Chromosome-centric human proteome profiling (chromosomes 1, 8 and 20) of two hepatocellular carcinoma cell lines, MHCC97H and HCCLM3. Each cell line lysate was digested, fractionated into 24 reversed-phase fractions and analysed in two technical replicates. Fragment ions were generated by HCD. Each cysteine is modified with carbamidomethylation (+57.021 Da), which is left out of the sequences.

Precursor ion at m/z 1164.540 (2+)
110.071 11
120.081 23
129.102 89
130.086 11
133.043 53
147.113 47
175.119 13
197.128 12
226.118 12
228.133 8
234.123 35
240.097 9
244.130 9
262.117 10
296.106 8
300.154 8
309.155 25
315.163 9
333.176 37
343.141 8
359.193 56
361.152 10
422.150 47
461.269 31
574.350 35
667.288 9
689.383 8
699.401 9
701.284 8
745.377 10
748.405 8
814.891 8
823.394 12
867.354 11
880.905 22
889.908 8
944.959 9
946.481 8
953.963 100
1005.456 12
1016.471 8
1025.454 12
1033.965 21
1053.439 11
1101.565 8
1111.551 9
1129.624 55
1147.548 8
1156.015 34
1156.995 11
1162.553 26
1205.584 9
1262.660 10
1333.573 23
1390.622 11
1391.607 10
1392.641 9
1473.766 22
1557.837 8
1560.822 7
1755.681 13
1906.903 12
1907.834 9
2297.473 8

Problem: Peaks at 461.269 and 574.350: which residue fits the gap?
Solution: The gap amounts to 113.081; the matching residue is leucine or isoleucine (L/I) at residue mass 113.084.

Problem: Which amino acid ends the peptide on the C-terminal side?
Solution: Lysine, K.

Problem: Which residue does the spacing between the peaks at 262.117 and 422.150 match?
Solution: Observed 160.033, residue mass 160.031, matched to cysteine (C) with carbamidomethylation.

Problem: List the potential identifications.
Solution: NFCPPNHWLSEQEDIKADK (99%)

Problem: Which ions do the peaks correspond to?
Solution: 110.071 [imm(H)], 120.081 [imm(F)], 129.102 [y1-H2O], 130.086 [y1-NH3], 133.043 [imm(C(cam))], 147.113 [y1], 234.123 [a2], 244.130 [y2-H2O], 262.117 [b2], 309.155 [internal-PPN], 315.163 [y3-H2O], 333.176 [y3], 422.150 [b3], 461.269 [y4], 574.350 [y5], 689.383 [y6], 745.377 [internal-PPNHWL], 867.354 [b7], 944.959 [y16-H2O++], 946.481 [y8], 953.963 [y16++], 1025.454 [b17-NH3++], 1033.965 [b17++], 1053.439 [b8], 1156.015 [parent-NH3++], 1162.553 [y10], 1906.903 [y16]